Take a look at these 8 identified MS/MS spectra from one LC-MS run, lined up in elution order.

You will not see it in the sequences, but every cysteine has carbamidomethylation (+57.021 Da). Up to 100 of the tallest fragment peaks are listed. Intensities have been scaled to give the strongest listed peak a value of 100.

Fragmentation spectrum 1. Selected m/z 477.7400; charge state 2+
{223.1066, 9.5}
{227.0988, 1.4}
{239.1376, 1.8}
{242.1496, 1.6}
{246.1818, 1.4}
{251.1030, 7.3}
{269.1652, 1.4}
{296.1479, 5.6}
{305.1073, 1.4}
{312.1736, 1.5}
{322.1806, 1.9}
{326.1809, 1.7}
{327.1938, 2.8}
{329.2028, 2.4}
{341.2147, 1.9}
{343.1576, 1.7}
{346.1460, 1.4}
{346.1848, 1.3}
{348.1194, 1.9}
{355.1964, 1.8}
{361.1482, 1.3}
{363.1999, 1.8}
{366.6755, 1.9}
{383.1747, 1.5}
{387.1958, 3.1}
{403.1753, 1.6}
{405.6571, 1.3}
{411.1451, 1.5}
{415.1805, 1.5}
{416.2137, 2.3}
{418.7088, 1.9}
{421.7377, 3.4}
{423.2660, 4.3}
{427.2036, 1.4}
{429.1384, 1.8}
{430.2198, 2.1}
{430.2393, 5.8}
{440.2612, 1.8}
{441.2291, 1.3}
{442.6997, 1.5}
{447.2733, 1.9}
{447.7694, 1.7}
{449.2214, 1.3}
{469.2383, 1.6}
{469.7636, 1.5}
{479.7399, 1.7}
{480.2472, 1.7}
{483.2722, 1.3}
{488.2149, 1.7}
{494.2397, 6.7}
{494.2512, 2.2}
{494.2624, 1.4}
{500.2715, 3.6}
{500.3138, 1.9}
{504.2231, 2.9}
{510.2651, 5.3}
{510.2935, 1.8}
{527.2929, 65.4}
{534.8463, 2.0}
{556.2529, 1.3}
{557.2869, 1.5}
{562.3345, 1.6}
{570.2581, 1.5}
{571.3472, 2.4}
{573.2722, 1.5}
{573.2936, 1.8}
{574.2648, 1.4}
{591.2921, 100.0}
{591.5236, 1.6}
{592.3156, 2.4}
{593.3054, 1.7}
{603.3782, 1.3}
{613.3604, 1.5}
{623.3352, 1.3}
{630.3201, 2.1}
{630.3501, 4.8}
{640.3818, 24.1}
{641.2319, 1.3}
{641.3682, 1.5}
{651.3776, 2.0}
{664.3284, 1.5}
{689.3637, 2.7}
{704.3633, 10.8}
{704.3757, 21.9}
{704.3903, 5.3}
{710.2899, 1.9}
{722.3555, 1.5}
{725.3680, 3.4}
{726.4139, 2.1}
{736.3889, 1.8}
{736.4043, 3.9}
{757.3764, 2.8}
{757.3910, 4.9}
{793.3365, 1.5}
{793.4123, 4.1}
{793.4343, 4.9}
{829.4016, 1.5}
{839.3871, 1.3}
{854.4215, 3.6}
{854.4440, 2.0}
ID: SYLPTM[+15.9949]AR
ID confidence: 85%
Close rivals: n/a
Modifications: oxidation on M6; Bonds covered: 3 of 7; Species: Chryseobacterium nematophagum; Precursor neutral mass: 953.465 Da; Order not fixed by the main ion series: S1-Y2, T5-R8
What each peak is: 223.1066 = a2; 251.1030 = b2; 296.1479 = y5(2+); 346.1460 = internal-PTM[+15.9949]; 430.2393 = y4-CH4SO; 494.2397 = y4; 527.2929 = y5-CH4SO; 574.2648 = y5-NH3; 591.2921 = y5; 640.3818 = y6-CH4SO; 704.3757 = y6

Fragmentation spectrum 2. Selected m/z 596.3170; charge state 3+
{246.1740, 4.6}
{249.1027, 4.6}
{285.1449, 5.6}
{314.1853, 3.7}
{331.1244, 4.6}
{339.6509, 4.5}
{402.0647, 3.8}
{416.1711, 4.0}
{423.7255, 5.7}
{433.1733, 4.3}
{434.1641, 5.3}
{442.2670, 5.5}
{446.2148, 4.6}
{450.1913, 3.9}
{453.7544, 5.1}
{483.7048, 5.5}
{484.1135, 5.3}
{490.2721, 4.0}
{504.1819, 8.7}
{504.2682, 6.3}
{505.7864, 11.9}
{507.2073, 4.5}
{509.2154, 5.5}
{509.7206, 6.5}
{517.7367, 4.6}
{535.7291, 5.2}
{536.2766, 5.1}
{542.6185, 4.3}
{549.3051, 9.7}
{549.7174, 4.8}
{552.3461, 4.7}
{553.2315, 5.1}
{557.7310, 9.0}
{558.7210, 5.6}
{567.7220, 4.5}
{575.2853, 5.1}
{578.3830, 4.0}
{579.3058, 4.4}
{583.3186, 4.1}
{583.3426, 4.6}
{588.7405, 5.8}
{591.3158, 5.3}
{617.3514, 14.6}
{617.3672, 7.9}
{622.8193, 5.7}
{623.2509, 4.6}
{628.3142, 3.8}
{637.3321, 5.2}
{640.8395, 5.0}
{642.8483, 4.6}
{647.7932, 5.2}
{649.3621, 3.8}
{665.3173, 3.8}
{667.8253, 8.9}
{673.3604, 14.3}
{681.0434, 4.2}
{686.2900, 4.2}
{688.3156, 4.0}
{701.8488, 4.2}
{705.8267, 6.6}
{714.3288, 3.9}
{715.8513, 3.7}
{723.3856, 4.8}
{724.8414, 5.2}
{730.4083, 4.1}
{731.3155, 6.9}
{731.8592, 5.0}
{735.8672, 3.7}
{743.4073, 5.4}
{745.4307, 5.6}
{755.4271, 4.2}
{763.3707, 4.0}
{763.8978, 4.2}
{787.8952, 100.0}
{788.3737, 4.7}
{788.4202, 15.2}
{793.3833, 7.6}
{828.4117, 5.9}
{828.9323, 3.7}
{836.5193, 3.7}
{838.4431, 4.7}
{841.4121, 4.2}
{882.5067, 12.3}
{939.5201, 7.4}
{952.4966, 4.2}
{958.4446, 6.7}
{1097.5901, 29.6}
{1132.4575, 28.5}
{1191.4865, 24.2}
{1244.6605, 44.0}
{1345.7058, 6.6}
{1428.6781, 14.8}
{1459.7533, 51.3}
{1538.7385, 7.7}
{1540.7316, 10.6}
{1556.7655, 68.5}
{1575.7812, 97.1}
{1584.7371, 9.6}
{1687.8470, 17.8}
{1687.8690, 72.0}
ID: VIDNTFSAGHKIEEVK
ID confidence: 99%
Close rivals: n/a
Modifications: none; Bonds covered: 11 of 15; Species: Chryseobacterium nematophagum; Precursor neutral mass: 1785.929 Da; Order not fixed by the main ion series: H10-K11, E13-K16
What each peak is: 331.1244 = internal-DNT; 504.2682 = y4; 505.7864 = y9(2+); 549.3051 = y10(2+); 617.3514 = y5; 673.3604 = y12(2+); 787.8952 = y14(2+); 882.5067 = y7; 939.5201 = y8; 1097.5901 = y10; 1244.6605 = y11; 1345.7058 = y12; 1459.7533 = y13; 1556.7655 = y14-H2O; 1687.8690 = y15

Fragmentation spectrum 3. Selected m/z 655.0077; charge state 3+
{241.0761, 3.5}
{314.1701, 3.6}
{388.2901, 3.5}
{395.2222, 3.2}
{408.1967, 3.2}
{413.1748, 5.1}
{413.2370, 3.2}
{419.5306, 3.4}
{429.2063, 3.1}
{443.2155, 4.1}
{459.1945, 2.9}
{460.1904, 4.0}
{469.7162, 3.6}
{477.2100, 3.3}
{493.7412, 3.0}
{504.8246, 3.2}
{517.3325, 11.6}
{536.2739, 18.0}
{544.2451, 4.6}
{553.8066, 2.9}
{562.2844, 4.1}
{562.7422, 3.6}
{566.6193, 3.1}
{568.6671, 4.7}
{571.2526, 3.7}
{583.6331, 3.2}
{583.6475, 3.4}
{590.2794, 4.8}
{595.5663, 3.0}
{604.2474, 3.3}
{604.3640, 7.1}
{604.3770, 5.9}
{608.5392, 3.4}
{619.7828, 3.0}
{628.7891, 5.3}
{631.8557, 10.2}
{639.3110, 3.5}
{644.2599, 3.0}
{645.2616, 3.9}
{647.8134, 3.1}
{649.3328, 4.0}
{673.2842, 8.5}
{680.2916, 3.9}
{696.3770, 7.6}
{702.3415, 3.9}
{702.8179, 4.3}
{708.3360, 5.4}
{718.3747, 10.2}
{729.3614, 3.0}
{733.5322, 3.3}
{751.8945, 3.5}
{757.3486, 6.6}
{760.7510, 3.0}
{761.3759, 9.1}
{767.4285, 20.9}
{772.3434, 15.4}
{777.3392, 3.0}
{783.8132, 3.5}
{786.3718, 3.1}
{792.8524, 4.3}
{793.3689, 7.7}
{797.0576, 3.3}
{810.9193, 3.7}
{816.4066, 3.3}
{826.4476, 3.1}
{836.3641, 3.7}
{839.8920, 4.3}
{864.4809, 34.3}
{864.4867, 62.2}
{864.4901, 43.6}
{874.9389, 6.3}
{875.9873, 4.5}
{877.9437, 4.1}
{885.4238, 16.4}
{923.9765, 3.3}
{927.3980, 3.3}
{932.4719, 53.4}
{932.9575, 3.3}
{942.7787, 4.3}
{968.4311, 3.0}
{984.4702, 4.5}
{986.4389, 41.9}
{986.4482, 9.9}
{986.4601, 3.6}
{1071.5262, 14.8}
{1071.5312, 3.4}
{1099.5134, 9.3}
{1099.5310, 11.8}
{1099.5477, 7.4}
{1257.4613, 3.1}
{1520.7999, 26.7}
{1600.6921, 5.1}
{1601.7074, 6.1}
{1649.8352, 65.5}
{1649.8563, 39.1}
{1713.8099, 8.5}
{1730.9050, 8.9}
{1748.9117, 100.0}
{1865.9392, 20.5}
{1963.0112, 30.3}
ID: VDVEEEREIPYSEIKK
ID confidence: 99%
Close rivals: n/a
Modifications: none; Bonds covered: 13 of 15; Species: Chryseobacterium nematophagum; Precursor neutral mass: 1962.001 Da; Order not fixed by the main ion series: I14-K16
What each peak is: 314.1701 = b3; 388.2901 = y3; 429.2063 = b7(2+); 443.2155 = b4; 517.3325 = y4; 553.8066 = y9(2+); 590.2794 = b10-NH3(2+); 604.3640 = y5; 631.8557 = y10(2+); 649.3328 = prec-NH3(3+); 696.3770 = y11(2+); 718.3747 = internal-PYSEIK; 751.8945 = y12-H2O(2+); 767.4285 = y6; 816.4066 = y13-H2O(2+); 864.4809 = y7; 932.4719 = y15(2+); 968.4311 = b8-H2O; 986.4389 = b8; 1071.5312 = a9; 1099.5310 = b9; 1520.7999 = y12; 1649.8352 = y13; 1730.9050 = y14-H2O; 1748.9117 = y14

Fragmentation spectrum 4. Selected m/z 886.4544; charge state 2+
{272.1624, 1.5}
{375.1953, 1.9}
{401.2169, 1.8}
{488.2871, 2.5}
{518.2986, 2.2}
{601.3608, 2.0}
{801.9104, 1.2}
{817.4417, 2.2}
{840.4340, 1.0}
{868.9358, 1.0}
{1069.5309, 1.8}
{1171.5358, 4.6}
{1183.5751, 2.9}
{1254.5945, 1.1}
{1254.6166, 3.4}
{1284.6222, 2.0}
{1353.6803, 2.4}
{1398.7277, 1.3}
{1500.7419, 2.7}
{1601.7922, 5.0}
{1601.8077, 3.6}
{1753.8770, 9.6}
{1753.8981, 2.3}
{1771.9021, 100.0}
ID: AVTFVANHDTDIINNK
ID confidence: 99%
Close rivals: n/a
Modifications: none; Bonds covered: 11 of 15; Species: Chryseobacterium nematophagum; Precursor neutral mass: 1770.894 Da; Order not fixed by the main ion series: A1-V2, T10-D11, N14-K16
What each peak is: 272.1624 = b3; 375.1953 = y3; 401.2169 = b4-H2O; 488.2871 = y4; 518.2986 = b5; 601.3608 = y5; 817.4417 = y7; 840.4340 = b8; 1069.5309 = y9; 1171.5358 = b11; 1183.5751 = y10; 1254.6166 = y11; 1284.6222 = b12; 1353.6803 = y12; 1500.7419 = y13; 1601.7922 = y14; 1771.9021 = prec

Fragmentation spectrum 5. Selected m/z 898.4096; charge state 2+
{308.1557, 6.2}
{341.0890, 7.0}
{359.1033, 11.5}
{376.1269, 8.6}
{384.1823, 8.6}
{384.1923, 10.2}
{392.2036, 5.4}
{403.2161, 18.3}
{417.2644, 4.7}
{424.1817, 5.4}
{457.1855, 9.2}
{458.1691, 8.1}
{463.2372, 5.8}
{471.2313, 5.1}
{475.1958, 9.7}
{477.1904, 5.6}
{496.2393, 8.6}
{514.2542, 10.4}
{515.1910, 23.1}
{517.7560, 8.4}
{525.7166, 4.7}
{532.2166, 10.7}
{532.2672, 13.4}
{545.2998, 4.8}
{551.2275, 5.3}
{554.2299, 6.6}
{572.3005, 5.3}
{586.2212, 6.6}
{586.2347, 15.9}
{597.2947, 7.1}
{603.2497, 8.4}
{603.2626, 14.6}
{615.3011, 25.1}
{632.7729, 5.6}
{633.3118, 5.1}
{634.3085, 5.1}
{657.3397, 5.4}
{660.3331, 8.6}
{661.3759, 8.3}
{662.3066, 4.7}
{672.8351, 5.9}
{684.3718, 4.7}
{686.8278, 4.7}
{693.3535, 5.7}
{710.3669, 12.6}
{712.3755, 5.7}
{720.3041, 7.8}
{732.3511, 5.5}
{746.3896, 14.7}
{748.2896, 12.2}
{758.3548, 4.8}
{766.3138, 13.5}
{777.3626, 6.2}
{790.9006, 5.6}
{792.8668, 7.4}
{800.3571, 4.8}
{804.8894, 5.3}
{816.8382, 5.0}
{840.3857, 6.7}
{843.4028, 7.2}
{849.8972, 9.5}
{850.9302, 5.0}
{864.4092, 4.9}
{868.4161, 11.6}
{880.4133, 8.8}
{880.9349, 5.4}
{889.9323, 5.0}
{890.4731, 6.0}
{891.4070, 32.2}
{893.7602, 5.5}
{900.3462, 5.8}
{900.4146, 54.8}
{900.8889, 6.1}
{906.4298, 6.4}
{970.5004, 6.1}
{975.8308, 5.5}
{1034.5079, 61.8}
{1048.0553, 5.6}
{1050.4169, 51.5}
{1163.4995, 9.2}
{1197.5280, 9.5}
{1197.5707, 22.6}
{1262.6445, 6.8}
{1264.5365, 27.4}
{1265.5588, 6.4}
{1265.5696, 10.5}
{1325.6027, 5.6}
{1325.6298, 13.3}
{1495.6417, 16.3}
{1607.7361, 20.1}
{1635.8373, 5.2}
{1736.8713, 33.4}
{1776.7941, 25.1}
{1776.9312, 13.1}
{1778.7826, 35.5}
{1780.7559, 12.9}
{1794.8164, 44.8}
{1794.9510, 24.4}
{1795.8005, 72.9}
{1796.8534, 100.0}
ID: TSLTETICDDDLNGNK
ID confidence: 99%
Close rivals: n/a
Modifications: only the fixed ones; Bonds covered: 8 of 15; Species: Chryseobacterium nematophagum; Precursor neutral mass: 1794.805 Da; Order not fixed by the main ion series: T1-S2, L3-T4, L12-K16
What each peak is: 403.2161 = b4; 514.2542 = b5-H2O; 525.7166 = y9(2+); 532.2672 = b5; 545.2998 = y5; 615.3011 = b6-H2O; 632.7729 = y11(2+); 633.3118 = b6; 660.3331 = y6; 746.3896 = b7; 906.4298 = b8; 1050.4169 = y9; 1163.4995 = y10; 1264.5365 = y11; 1607.7361 = y14; 1795.8005 = prec

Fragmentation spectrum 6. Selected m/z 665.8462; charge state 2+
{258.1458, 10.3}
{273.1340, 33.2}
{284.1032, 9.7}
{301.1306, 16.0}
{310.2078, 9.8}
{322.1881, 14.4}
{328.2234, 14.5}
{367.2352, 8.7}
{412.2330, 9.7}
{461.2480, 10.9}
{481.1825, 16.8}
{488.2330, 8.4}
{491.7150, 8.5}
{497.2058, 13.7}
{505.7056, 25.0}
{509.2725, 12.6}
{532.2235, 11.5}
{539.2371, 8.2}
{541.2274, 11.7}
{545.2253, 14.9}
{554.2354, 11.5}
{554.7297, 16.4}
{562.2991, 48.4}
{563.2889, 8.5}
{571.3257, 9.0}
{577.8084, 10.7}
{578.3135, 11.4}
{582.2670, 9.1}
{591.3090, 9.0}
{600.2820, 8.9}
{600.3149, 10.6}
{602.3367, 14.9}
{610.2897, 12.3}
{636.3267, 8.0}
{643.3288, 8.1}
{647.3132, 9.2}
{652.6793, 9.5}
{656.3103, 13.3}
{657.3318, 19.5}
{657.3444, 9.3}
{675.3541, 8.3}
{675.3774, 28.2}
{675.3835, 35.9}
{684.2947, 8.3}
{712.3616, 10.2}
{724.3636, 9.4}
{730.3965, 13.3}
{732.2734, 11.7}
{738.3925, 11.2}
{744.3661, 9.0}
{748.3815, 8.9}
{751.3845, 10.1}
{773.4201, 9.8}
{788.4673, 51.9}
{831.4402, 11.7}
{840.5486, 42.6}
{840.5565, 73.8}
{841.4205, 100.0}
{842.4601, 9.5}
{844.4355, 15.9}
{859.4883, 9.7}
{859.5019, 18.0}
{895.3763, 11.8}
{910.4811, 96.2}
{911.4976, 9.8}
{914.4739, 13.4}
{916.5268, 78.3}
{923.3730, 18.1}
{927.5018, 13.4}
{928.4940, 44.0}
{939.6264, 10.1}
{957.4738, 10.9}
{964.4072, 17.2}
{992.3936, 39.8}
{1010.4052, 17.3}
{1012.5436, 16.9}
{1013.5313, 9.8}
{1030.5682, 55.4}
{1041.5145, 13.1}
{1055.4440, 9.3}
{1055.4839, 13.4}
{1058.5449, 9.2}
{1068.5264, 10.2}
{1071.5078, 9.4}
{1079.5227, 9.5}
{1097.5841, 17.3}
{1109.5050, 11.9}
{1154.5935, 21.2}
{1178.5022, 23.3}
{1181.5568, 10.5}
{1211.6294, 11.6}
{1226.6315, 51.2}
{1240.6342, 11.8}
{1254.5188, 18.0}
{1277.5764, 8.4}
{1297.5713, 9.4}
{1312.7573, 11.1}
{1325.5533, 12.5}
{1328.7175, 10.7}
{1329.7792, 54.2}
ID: NWNGAILTWQK
ID confidence: 99%
Close rivals: n/a
Modifications: none; Bonds covered: 7 of 10; Precursor neutral mass: 1329.678 Da; Order not fixed by the main ion series: N1-W2, W9-K11
What each peak is: 258.1458 = y2-NH3; 273.1340 = a2; 284.1032 = b2-NH3; 301.1306 = b2; 328.2234 = internal-ILT; 461.2480 = y3; 562.2991 = y4; 600.3149 = y10-NH3(2+); 656.3103 = b6; 657.3318 = prec-NH3(2+); 675.3835 = y5; 751.3845 = b7-H2O; 788.4673 = y6; 859.5019 = y7; 916.5268 = y8; 1030.5682 = y9

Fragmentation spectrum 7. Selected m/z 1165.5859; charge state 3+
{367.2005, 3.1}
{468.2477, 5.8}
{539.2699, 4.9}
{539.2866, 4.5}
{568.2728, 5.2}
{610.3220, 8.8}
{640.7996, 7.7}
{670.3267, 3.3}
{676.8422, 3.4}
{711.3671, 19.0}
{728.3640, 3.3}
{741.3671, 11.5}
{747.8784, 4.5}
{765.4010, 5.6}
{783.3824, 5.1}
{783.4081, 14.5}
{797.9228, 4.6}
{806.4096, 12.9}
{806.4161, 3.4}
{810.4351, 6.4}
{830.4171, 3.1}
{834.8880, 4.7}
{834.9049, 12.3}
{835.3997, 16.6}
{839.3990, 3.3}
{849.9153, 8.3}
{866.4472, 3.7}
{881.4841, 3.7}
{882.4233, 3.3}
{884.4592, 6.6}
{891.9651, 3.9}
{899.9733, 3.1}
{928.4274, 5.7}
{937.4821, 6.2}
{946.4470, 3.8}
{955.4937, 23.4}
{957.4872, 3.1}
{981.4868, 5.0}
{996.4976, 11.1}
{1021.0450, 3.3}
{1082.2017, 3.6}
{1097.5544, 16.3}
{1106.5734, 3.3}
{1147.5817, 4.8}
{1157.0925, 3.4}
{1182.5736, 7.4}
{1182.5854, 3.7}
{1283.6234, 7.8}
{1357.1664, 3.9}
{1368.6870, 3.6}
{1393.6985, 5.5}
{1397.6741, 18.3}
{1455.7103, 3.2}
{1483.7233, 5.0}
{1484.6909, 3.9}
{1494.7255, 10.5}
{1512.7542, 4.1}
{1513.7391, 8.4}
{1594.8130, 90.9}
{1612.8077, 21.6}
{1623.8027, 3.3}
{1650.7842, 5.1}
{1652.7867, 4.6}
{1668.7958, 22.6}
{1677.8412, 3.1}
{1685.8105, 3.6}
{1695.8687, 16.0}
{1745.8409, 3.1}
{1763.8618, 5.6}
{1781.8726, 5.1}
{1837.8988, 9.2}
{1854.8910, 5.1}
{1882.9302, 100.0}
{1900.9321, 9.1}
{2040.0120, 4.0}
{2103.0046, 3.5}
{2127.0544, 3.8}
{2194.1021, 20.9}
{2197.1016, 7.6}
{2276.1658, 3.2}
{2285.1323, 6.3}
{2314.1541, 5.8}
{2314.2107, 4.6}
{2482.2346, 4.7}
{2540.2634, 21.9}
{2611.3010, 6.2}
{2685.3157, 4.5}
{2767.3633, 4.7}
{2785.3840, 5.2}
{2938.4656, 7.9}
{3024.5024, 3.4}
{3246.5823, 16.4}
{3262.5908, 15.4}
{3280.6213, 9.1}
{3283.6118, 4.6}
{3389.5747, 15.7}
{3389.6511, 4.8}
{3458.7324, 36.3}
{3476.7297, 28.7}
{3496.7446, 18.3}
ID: TIPCPTITAPSASASGVSTTPTITWDAVTAATGYK
ID confidence: 99%
Close rivals: n/a
Modifications: only the fixed ones; Bonds covered: 21 of 34; Species: Chryseobacterium nematophagum; Precursor neutral mass: 3493.736 Da; Order not fixed by the main ion series: T1-I2, P3-T6, P10-A12, S13-A14, V17-T19, P21-I23, G33-K35
What each peak is: 367.2005 = y3; 468.2477 = y4; 539.2866 = y5; 610.3220 = y6; 670.3267 = b6; 711.3671 = y7; 765.4010 = b7-H2O; 783.4081 = b7; 797.9228 = y15(2+); 810.4351 = y8; 866.4472 = b8-H2O; 881.4841 = y9; 884.4592 = b8; 937.4821 = b9-H2O; 955.4937 = b9; 996.4976 = y10; 1182.5736 = y11; 1283.6234 = y12; 1368.6870 = b14; 1455.7103 = b15; 1494.7255 = b16-H2O; 1512.7542 = b16; 1594.8130 = y15; 1677.8412 = y16-H2O; 1695.8687 = y16; 1781.8726 = b19-H2O; 1882.9302 = b20-H2O; 1900.9321 = b20; 2040.0120 = y20; 2127.0544 = y21; 2194.1021 = b23-H2O; 2285.1323 = y23; 2540.2634 = y26; 2611.3010 = y27; 2685.3157 = b27; 2938.4656 = b30-H2O; 3262.5908 = y33-H2O; 3280.6213 = y33

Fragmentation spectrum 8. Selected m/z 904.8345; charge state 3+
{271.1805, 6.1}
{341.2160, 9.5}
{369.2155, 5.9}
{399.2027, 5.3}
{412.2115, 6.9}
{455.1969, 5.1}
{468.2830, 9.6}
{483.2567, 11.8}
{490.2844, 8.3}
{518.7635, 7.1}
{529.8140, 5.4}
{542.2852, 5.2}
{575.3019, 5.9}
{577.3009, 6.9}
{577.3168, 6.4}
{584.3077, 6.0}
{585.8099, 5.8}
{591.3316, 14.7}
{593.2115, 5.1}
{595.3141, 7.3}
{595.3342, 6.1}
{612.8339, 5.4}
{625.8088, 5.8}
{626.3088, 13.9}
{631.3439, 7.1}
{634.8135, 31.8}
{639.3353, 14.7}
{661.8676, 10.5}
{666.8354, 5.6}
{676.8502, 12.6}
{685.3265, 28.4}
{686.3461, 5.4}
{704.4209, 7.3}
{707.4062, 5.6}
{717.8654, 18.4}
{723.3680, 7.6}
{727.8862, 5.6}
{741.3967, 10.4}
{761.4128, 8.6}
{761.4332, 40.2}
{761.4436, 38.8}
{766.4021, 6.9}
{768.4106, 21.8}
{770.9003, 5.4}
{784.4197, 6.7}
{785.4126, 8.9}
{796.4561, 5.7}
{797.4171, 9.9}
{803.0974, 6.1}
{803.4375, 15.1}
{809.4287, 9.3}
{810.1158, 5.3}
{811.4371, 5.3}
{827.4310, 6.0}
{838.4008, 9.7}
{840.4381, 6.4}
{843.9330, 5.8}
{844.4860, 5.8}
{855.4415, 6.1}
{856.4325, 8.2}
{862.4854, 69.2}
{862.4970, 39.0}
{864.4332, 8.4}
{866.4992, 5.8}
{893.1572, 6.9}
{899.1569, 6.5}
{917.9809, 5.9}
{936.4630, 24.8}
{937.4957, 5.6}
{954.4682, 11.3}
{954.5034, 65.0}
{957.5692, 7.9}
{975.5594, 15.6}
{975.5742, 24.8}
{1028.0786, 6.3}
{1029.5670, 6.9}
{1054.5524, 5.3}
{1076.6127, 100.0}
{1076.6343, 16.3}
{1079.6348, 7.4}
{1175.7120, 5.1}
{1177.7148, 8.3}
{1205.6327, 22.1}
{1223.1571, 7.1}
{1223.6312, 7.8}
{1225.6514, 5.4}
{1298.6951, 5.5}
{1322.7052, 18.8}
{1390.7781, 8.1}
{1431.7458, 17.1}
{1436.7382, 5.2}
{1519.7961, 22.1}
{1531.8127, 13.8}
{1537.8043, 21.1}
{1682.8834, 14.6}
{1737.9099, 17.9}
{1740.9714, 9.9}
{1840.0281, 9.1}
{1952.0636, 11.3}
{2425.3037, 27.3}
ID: VGIPSWTNVPTAVNTVTLTGLTELTK
ID confidence: 99%
Close rivals: n/a
Modifications: none; Bonds covered: 14 of 25; Species: Chryseobacterium nematophagum; Precursor neutral mass: 2711.482 Da; Order not fixed by the main ion series: V1-T7, P10-A12, E23-K26
What each peak is: 369.2155 = internal-VPTA; 483.2567 = internal-PTAVN; 490.2844 = y4; 529.8140 = y10-H2O(2+); 584.3077 = internal-PTAVNT; 591.3316 = y5; 685.3265 = internal-PSWTNV; 704.4209 = y6; 723.3680 = b7-H2O; 741.3967 = b7; 761.4436 = y7; 838.4008 = b8-NH3; 844.4860 = y8-H2O; 855.4415 = b8; 862.4854 = y8; 899.1569 = prec-NH3(3+); 937.4957 = b9-NH3; 954.5034 = b9; 957.5692 = y9-H2O; 975.5742 = y9; 1028.0786 = y20-H2O(2+); 1076.6127 = y10; 1205.6327 = b12-H2O; 1223.6312 = b12; 1298.6951 = y25-NH3(2+); 1322.7052 = b13; 1390.7781 = y13; 1436.7382 = b14; 1519.7961 = b15-H2O; 1537.8043 = b15; 1737.9099 = b17; 1740.9714 = y17-H2O; 1840.0281 = y18-H2O; 1952.0636 = b19; 2425.3037 = y23-H2O

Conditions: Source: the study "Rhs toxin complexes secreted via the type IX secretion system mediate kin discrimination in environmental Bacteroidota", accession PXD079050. The specimen is from Chryseobacterium nematophagum. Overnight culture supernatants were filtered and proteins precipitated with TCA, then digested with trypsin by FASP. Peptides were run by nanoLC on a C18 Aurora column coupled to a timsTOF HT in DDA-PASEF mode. Cleaved with trypsin. Data acquired on timsTOF HT.